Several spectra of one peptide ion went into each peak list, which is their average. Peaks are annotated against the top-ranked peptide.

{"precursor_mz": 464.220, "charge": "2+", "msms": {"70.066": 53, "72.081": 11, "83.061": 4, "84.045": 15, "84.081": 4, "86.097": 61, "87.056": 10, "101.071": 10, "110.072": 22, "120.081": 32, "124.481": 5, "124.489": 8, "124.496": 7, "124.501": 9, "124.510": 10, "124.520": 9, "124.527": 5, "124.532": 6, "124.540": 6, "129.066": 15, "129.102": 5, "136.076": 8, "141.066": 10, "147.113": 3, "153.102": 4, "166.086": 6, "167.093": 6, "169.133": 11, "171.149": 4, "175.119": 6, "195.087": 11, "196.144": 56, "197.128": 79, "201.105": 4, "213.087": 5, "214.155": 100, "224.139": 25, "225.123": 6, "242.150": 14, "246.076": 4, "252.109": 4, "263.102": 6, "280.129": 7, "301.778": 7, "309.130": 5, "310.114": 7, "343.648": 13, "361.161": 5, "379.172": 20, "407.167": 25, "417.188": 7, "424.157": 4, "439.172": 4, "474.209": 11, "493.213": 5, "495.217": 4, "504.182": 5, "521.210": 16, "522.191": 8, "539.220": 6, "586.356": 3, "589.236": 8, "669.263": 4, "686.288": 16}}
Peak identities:
m/z 70.066: imm P
m/z 84.045: imm Q-17
m/z 86.097: imm L/I
m/z 87.056: imm N
m/z 101.071: a1
m/z 110.072: imm H
m/z 120.081: imm F
m/z 166.086: y1
m/z 167.093: int(GH-28)
m/z 195.087: int(GH)
m/z 213.087: int(PD)
m/z 214.155: a2
m/z 224.139: b2-18
m/z 225.123: b2-17
m/z 242.150: b2
m/z 252.109: int(HN)
m/z 263.102: y2-17
m/z 280.129: y2
m/z 309.130: int(GHN)
m/z 310.114: int(DGH)
m/z 343.648: y6(2+)
m/z 407.167: int(PDGH)
m/z 417.188: y3
m/z 424.157: int(DGHN)
m/z 474.209: y4
m/z 521.210: int(PDGHN)
m/z 589.236: y5
m/z 669.263: y6-17
m/z 686.288: y6
Peptide: QLPDGHNF
Probability: 0.99
Molecular formula: C41H58N12O13; Intensity explained: 58%; Bonds covered: 6 of 7; Taxon: Escherichia coli; Residues the ladder does not order: Q1-L2

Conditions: Sample source (organism): Escherichia coli. Dissociation method: HCD.